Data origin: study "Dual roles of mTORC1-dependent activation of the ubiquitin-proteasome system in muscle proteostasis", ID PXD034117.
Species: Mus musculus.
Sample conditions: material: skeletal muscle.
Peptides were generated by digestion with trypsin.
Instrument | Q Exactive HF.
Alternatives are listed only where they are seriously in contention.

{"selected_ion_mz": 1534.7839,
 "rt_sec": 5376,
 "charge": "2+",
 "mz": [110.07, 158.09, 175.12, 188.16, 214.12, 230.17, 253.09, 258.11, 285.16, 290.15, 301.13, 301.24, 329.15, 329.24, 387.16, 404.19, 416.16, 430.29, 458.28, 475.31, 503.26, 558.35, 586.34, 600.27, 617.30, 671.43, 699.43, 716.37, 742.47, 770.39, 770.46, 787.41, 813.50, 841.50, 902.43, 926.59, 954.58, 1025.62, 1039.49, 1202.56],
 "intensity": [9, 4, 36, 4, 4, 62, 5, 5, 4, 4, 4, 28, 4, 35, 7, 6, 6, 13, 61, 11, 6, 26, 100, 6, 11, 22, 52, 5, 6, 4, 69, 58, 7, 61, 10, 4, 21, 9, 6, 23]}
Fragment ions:
- y1 +R, 175.12
- y2 +D, 290.15
- y3 +N, 404.19
- y4 +V, 503.26
- y5 +N, 617.30
- y6 +V, 716.37
- y7 +A, 787.41
- y8 +D, 902.43
- y9 +H, 1039.49
- y10 +Y, 1202.56
- b1 +(tmt)-V, 329.24
- b2 +E, 458.28
- b3 +Q, 586.34
- b4 +I, 699.43
- b5 +A, 770.46
- b6 +A, 841.50
- b7 +I, 954.58
- b8 +A, 1025.62
- y1-NH3, 158.09
- y3-NH3, 387.16
- y5-NH3, 600.27
- a1, 301.24
- a2, 430.29
- a3, 558.35
- a4, 671.43
- a5, 742.47
- a6, 813.50
- a7, 926.59
- internal-VN, 214.12
- internal-HD, 253.09
- internal-EQ, 258.11
- internal-AVN, 285.16
- internal-YH, 301.13
- internal-AQE, 329.15
- internal-DYH, 416.16
- imm. H, 110.07
- cleaved tag, 230.17
Likeliest peptide: (tmt)-VEQIAAIAQELNELDYHDAVNVNDR
Reliability: 0.99
Alternative assignments: none
Matched intensity: 98%; Bond coverage: 18 of 24; From protein: Alpha-actinin-2 (Actn2, Q9JI91); Taxon: Mus musculus; Precursor neutral mass: 3067.553 Da